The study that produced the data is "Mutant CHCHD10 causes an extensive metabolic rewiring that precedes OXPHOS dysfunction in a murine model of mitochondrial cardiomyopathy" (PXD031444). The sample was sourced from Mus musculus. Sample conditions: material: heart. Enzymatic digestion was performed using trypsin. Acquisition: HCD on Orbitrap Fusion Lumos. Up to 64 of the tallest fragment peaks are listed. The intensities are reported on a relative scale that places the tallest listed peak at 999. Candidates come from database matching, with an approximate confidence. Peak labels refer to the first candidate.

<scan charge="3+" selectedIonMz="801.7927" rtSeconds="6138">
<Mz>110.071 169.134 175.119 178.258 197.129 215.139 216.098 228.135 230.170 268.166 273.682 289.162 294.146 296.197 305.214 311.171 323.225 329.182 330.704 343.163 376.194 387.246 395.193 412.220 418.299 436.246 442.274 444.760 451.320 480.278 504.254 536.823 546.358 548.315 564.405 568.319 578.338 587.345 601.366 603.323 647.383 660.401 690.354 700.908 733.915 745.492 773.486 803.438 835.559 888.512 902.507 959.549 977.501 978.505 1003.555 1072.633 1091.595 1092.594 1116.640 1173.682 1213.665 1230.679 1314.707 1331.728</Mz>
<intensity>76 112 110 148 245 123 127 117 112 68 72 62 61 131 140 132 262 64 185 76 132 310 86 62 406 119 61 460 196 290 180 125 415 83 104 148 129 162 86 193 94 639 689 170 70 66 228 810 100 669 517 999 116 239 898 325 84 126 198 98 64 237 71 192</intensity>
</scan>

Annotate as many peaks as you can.
y1 +R = 175.119 | y2 +N = 289.162 | y3 +S = 376.194 | y4 +Q = 504.254 | y5 +V = 603.323 | y6 +S = 690.354 | y7 +L = 803.438 | y8 +V = 902.507 | y9 +T = 1003.555 | y10 +L = 1116.640 | y11 +N = 1230.679 | y12 +T = 1331.728 | b1 +(tmtpro)-L = 418.299 | b2 +Q = 546.358 | b3 +N = 660.401 | b4 +L = 773.486 | b5 +D = 888.512 | b6 +A = 959.549 | b7 +L = 1072.633 | b8 +T = 1173.682 | y11-NH3 = 1213.665 | y12-NH3 = 1314.707 | a4 = 745.492 | internal LT-H2O = 197.129 | internal LT = 215.139 | internal TN = 216.098 | internal NL = 228.135 | internal LTN-H2O = 311.171 | internal LTN = 329.182 | internal NLD = 343.163 | tag ion = 305.214

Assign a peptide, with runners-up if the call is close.
(tmtpro)-LQNLDALTNLTVLSVQSNR - 99%

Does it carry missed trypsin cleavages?
No missed cleavages.